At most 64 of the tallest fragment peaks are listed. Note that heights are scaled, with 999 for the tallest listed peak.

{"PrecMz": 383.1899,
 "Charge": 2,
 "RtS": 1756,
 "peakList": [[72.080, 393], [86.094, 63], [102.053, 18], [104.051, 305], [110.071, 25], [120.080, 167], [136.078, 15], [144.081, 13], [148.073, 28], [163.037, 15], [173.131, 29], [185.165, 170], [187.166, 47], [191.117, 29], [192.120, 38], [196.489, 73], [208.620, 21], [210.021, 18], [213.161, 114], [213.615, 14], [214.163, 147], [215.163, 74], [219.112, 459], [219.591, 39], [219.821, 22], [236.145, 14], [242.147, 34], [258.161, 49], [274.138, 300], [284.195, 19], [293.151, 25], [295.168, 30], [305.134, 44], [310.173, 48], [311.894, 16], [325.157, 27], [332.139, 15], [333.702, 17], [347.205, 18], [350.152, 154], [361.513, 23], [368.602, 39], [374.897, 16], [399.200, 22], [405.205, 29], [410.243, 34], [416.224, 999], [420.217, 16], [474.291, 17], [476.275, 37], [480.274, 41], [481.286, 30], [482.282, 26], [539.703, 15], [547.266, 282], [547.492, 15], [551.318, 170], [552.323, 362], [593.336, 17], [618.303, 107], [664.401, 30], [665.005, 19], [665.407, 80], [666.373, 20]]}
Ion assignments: 416.224 -> y4; 208.620 -> y4²⁺; 547.266 -> y5; 274.138 -> y5²⁺; 618.303 -> y6; 219.112 -> b2; 350.152 -> b3; 399.200 -> y4-NH3; 332.139 -> b3-H2O; 191.117 -> a2; 104.051 -> imm(M); 120.080 -> imm(F)
Potential peptides: {"FAMPSGR": "40%"}

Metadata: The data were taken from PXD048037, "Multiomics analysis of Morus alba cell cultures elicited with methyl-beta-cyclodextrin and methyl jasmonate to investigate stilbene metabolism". The sample comes from Morus alba. Experimental condition: material: suspension culture cells; extract: total protein, phenol extraction, tryptic digest; time: 72 h. Proteins were proteolysed with trypsin. Recorded with CID fragmentation (instrument: 6550 iFunnel Q-TOF LC/MS).